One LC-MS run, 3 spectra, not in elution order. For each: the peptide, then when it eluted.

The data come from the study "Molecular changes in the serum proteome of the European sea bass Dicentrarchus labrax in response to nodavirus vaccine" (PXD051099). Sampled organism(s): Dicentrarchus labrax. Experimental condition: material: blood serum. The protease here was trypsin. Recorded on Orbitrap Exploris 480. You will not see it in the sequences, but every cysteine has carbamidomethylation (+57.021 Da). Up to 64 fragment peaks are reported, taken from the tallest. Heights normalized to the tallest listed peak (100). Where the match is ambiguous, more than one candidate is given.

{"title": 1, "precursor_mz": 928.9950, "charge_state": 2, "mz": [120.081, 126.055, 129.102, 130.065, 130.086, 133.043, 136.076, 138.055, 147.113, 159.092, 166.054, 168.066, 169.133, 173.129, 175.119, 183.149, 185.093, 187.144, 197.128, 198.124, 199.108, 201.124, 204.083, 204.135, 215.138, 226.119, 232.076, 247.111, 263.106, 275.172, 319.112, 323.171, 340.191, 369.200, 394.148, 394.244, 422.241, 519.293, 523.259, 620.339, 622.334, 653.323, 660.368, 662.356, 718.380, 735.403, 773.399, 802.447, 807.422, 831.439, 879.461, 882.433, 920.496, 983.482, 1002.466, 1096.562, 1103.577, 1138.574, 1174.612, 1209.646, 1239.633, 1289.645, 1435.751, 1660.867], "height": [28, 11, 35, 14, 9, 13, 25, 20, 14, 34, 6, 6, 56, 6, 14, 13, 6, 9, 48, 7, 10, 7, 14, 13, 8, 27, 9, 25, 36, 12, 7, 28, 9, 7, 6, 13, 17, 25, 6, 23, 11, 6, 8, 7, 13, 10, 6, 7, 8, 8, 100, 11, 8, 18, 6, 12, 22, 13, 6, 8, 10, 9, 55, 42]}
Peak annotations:
| m/z | ion |
|---|---|
| 147.113 | y1 +K |
| 204.135 | y2 +G |
| 275.172 | y3 +A |
| 620.339 | y6 +TPF |
| 882.433 | y8 +FD |
| 983.482 | y9 +T |
| 1096.562 | y10 +I |
| 1209.646 | y11 +I |
| 718.380 | y13^2 +PE |
| 1660.867 | y15 +PQ |
| 879.461 | y16^2 +P |
| 197.128 | b2 +VP |
| 422.241 | b4 +PQ |
| 519.293 | b5 +P |
| 1435.751 | b13 |
| 129.102 | y1-H2O |
| 130.086 | y1-NH3 |
| 773.399 | y14-H2O^2 |
| 169.133 | a2 |
| 394.244 | a4 |
| 187.144 | int IT-CO |
| 198.124 | int PQ-CO |
| 199.108 | int TP |
| 215.138 | int IT |
| 226.119 | int PQ |
| 323.171 | int PPQ |
| 120.081 | immonium F |
Candidates, best first: {"VPPQPEIITFDTPFAGK": "very high"}
RT: 85.1 min

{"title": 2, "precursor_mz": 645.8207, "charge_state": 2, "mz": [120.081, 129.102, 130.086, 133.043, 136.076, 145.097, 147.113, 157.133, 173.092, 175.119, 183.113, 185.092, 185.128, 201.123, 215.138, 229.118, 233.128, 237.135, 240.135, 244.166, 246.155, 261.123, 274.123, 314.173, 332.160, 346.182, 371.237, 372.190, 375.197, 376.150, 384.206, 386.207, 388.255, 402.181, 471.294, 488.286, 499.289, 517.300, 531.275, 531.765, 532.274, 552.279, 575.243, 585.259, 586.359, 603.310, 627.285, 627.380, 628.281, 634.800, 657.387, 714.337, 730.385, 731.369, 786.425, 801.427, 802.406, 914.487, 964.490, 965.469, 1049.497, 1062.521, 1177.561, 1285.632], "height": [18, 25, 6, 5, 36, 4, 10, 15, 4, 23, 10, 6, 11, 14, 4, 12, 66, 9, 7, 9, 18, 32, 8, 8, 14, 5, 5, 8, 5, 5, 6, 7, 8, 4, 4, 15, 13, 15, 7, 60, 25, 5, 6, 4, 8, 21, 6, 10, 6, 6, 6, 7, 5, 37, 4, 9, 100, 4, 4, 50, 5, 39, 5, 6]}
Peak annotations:
| m/z | ion |
|---|---|
| 175.119 | y1 +R |
| 246.155 | y2 +A |
| 375.197 | y3 +Q(deam) |
| 488.286 | y4 +L |
| 603.310 | y5 +D |
| 731.369 | y6 +Q |
| 802.406 | y7 +A |
| 965.469 | y8 +Y |
| 1062.521 | y9 +P |
| 531.765 | y9^2 |
| 229.118 | b2 +LD |
| 714.337 | y6-NH3 |
| 201.123 | a2 |
| 233.128 | int PY-CO |
| 261.123 | int PY |
| 314.173 | int LQ(deam)A |
| 332.160 | int PYA |
| 376.150 | int DPY |
| 575.243 | int PYAQD |
| 136.076 | immonium Y |
Candidates, best first: {"LDPYAQDLQ(deam)AR": "very high"}
RT: 46.6 min

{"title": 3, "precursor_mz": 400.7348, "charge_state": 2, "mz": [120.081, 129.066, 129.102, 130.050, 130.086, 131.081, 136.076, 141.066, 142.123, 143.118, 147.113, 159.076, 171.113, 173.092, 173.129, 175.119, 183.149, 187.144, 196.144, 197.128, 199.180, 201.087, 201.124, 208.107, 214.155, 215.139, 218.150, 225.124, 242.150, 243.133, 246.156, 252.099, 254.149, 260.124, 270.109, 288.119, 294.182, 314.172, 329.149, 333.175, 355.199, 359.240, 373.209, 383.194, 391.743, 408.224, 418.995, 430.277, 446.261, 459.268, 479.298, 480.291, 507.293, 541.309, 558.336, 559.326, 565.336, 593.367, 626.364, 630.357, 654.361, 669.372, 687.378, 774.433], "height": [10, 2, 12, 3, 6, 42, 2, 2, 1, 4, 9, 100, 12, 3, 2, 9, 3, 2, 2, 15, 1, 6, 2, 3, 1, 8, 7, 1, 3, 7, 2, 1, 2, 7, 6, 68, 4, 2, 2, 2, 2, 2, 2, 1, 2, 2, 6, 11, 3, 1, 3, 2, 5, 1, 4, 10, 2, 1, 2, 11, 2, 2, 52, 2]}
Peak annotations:
| m/z | ion |
|---|---|
| 175.119 | y1 +R |
| 246.156 | y2 +A |
| 359.240 | y3 +L |
| 430.277 | y4 +A |
| 630.357 | y6 +AE |
| 687.378 | y7 +G |
| 171.113 | b2 +IG |
| 242.150 | b3 +A |
| 541.309 | y5-H2O |
| 669.372 | y7-H2O |
| 143.118 | a2 |
| 214.155 | a3 |
| 314.172 | int EAL |
Candidates, best first: {"IGAEALAR": "very high"}
RT: 37.1 min